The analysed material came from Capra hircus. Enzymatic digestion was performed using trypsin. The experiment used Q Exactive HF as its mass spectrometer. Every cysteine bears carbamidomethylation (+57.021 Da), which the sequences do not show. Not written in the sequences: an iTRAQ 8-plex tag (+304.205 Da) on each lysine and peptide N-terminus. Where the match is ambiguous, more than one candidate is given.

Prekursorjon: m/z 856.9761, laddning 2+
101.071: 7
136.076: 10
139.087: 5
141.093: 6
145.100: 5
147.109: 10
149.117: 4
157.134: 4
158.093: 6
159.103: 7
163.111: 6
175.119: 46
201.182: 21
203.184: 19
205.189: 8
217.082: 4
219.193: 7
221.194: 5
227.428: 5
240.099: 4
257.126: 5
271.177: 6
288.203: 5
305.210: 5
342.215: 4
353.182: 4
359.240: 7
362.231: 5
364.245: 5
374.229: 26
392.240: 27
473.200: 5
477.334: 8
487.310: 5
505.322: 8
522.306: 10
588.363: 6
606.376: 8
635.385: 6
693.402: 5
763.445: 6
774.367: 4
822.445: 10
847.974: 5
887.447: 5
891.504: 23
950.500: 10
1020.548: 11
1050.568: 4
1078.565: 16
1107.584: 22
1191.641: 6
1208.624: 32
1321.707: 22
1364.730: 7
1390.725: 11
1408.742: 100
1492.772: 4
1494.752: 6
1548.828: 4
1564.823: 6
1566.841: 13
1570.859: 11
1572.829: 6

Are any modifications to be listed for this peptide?
No, none.

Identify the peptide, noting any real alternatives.
SLTSEQQIYAIR (firm, 99%)

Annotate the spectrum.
[(101.071, "imm(Q)"), (136.076, "imm(Y)"), (158.093, "y1-NH3"), (175.119, "y1"), (217.082, "int(SE)"), (257.126, "int(QQ)"), (271.177, "y2-NH3"), (288.203, "y2"), (305.210, "whole tag"), (342.215, "y3-NH3"), (359.240, "y3"), (364.245, "a1"), (392.240, "b1"), (473.200, "int(SEQQ)"), (477.334, "a2"), (487.310, "b2-H2O"), (505.322, "b2"), (522.306, "y4"), (588.363, "b3-H2O"), (606.376, "b3"), (635.385, "y5"), (693.402, "b4"), (763.445, "y6"), (822.445, "b5"), (847.974, "parent-H2O++"), (891.504, "y7"), (950.500, "b6"), (1020.548, "y8"), (1050.568, "a7"), (1078.565, "b7"), (1107.584, "y9"), (1191.641, "b8"), (1208.624, "y10"), (1321.707, "y11"), (1408.742, "b10-NH3")]